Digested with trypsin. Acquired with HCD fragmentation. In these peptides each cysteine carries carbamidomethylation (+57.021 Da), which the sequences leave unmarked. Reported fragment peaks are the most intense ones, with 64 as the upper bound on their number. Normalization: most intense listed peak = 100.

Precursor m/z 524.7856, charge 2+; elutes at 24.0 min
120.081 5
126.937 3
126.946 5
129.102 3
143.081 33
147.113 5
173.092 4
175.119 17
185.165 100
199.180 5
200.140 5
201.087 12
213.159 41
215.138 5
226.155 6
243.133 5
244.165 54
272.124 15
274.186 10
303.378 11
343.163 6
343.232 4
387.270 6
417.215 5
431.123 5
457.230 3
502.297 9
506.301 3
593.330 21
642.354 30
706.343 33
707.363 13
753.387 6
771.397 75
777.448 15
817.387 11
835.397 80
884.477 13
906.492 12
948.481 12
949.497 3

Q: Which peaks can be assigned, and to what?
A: 244.165 = y2, 706.343 = b7, 143.081 = b2, 593.330 = y5, 777.448 = y7, 272.124 = b3, 906.492 = y8, 226.155 = y2-H2O, 343.163 = b4, 147.113 = y1, 343.232 = y3, 506.301 = y4, 129.102 = y1-H2O

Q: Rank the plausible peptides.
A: AAEAISYVPK (99%)